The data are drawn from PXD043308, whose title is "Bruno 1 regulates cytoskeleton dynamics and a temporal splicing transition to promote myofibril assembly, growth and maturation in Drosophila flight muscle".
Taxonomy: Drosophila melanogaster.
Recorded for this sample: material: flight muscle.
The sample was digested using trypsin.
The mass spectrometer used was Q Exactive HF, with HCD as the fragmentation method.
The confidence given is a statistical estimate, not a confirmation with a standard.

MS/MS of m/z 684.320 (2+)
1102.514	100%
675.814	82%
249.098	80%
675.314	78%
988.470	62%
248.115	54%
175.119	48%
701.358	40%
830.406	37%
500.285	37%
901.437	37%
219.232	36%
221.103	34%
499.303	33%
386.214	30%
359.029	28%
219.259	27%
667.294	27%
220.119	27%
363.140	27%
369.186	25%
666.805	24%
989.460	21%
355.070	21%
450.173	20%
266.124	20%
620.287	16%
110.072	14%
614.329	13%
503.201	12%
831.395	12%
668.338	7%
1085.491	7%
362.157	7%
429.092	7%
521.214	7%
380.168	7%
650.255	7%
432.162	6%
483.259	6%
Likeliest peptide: QHNSAESNPVER - confident, 99%
Elemental formula: C54H86N20O22; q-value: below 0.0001; Protein: GH05406p (mRpS30, Q9VXP3); Protein positions: 158-169
Matched peaks:
  175.119 y1
  500.285 y4
  614.329 y5
  701.358 y6
  830.406 y7
  901.437 y8
  988.470 y9
  1102.514 y10
  620.287 y11++
  266.124 b2
  380.168 b3
  483.259 y4-NH3
  1085.491 y10-NH3
  248.115 b2-H2O
  249.098 b2-NH3
  362.157 b3-H2O
  363.140 b3-NH3
  450.173 b4-NH3
  521.214 b5-NH3
  650.255 b6-NH3
  675.314 precursor-H2O++
  675.814 precursor-NH3++
  110.072 immonium H